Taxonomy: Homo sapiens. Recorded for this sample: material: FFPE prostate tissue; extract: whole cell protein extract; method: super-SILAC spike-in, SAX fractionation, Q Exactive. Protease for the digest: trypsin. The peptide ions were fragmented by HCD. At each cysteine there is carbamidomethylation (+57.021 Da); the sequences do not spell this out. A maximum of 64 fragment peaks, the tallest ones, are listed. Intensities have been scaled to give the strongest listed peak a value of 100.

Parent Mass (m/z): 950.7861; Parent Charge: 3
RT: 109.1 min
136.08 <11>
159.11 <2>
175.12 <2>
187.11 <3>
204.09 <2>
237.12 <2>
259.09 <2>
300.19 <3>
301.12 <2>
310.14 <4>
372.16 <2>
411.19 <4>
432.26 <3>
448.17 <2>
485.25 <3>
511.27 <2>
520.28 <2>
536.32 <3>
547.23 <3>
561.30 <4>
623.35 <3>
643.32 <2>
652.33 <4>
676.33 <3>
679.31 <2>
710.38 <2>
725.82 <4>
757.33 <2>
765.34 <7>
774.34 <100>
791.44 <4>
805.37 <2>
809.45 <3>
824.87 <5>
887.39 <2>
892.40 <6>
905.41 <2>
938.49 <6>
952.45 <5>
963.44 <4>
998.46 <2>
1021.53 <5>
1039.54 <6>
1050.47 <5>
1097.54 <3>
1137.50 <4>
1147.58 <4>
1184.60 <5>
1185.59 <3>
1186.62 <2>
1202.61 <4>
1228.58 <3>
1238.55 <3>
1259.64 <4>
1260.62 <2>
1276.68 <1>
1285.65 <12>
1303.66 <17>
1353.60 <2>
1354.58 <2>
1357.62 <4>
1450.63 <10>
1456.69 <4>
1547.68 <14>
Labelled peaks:
136.08,immonium Y
159.11,a2
175.12,y1
187.11,b2
300.19,b3
310.14,int. PPD
411.19,int. TPPD
432.26,y4
511.27,b10-H2O++
520.28,b10++
536.32,b5
561.30,y5
623.35,b6
643.32,b12-H2O++
652.33,b12++
676.33,y6
710.38,b7
725.82,y14++
765.34,y15-H2O++
774.34,y15++
791.44,b8-H2O
805.37,y7
809.45,b8
824.87,y16++
892.40,y8
938.49,b9
963.44,y9
1021.53,b10-H2O
1039.54,b10
1050.47,y10
1137.50,y11
1184.60,b11-H2O
1202.61,b11
1238.55,y12
1285.65,b12-H2O
1303.66,b12
1450.63,y14
1547.68,y15
Proposed sequence: SVLVHSSVETYTPPDTSSASEDEGSLR - secure, 99%
Modified residues: none | Molecular formula: C119H188N32O49 | Calculated monoisotopic mass: 2849.3203 Da | Precursor mass error: +5.7 ppm | Share of listed intensity explained: 81% | Bond coverage: 21 of 26 | Neutral mass: 2849.336 Da | Order not fixed by the main ion series: S1-V2, V4-H5, P14-D15, G24-L26